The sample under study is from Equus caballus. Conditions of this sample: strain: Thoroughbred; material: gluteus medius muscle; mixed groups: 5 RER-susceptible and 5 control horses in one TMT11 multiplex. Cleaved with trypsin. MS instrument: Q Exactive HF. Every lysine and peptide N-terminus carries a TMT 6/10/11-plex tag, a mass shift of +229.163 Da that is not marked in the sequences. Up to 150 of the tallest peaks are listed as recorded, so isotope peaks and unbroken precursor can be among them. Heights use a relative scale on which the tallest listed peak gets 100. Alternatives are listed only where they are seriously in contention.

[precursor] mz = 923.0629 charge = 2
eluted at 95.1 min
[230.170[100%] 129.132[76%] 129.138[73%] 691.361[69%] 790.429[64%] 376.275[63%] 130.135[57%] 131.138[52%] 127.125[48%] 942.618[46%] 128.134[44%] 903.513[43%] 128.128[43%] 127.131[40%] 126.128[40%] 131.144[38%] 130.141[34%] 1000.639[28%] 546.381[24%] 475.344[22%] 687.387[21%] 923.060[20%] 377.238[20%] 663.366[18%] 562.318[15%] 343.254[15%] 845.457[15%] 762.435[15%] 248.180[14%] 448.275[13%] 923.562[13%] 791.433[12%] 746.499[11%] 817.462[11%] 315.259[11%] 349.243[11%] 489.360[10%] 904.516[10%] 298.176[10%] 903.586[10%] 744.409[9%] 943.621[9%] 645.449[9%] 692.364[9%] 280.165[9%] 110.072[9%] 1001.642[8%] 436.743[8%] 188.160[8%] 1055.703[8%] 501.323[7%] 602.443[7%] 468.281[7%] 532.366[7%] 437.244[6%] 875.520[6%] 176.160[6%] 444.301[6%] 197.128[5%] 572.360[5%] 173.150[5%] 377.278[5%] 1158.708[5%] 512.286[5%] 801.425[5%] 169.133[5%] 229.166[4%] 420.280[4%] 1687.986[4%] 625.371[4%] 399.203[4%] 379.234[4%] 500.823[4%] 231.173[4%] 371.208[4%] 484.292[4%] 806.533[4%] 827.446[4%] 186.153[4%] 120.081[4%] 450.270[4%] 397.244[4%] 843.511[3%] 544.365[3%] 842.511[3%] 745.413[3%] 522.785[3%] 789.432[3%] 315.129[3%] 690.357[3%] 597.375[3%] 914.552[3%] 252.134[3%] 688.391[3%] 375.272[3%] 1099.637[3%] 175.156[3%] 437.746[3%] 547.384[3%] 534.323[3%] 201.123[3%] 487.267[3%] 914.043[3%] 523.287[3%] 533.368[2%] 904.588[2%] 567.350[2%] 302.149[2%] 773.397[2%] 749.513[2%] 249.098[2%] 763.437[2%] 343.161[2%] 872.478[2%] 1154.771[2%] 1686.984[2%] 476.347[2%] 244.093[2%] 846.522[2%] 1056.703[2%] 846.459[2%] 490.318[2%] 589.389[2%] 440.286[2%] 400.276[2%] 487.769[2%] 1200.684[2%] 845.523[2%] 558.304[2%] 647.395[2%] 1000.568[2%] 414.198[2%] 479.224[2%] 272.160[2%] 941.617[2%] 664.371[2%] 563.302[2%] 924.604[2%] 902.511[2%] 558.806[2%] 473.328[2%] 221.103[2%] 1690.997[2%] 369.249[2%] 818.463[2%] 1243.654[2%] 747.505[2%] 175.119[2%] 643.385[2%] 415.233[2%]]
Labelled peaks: 230.170: tag ion, 129.132: tag reporter, 129.138: tag reporter, 691.361: b4, 790.429: b5, 376.275: y1, 130.135: tag reporter, 131.138: tag reporter, 127.125: tag reporter, 942.618: y7, 128.134: tag reporter, 903.513: b6, 128.128: tag reporter, 127.131: tag reporter, 126.128: tag reporter, 131.144: tag reporter, 130.141: tag reporter, 546.381: y3, 475.344: y2, 923.060: precursor^2+, 377.238: b1, 663.366: a4, 562.318: b3, 762.435: a5, 448.275: b2, 923.562: precursor^2+ isotope, 791.433: b5 isotope, 746.499: y5, 349.243: a1, 904.516: b6 isotope, 298.176: internal PVT, 943.621: y7 isotope, 645.449: y4, 692.364: b4 isotope, 280.165: internal PVT-H2O, 1055.703: y8, 468.281: internal PVTVA, 875.520: a6, 197.128: internal PV, 377.278: y1 isotope, 169.133: internal PV-CO, 420.280: a2, 231.173: tag ion isotope, 120.081: imm(F), 397.244: internal PVTV, 315.129: internal ANE, 1099.637: b8, 547.384: y3 isotope, 534.323: a3, 201.123: internal VT, 567.350: internal PVTVAV, 773.397: b5-NH3, 763.437: a5 isotope, 343.161: internal NEV, 1154.771: y9, 476.347: y2 isotope, 244.093: internal NE, 1056.703: y8 isotope, 1200.684: b9, 1000.568: b7, 414.198: internal ANEV, 272.160: internal TVA, 664.371: a4 isotope, 747.505: y5 isotope
First choice: FANEVIPVTVAVK
Probability: 99%
Runners-up: -
Modifications: only the fixed ones
Mass error: -3.5 ppm
Cleavages seen: 12 of 12
Protein match: Acetyl-CoA acetyltransferase, mitochondrial (ACAT1, F7CE45)
Protein's organism: Equus caballus
Neutral mass: 1844.111 Da